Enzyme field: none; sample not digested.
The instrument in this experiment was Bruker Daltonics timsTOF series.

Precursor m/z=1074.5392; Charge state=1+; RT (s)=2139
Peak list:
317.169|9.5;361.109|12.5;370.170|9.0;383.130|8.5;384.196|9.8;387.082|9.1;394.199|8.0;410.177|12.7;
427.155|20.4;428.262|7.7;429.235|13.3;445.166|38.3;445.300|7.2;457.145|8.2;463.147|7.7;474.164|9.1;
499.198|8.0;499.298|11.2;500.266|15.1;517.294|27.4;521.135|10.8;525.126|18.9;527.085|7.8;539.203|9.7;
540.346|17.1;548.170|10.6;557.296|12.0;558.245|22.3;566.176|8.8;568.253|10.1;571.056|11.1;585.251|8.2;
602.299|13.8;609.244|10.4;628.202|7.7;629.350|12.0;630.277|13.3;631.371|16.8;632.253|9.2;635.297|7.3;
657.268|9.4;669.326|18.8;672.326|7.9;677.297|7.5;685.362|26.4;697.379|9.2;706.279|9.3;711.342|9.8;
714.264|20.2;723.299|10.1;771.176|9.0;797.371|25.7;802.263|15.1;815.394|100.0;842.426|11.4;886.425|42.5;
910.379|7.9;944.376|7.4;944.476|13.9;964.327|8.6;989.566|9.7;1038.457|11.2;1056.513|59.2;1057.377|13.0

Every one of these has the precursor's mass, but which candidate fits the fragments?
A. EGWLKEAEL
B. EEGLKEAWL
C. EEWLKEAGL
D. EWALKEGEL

Option C.

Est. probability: 98%
Explained peaks: 517.29 y5 | 445.17 b3 | 558.25 b4 | 815.39 b6 | 886.43 b7 | 499.30 y5-H2O | 500.27 y5-NH3 | 669.33 b5-NH3 | 797.37 b6-H2O | 1056.51 parent-H2O | 428.26 WLK internal | 557.30 EWLK internal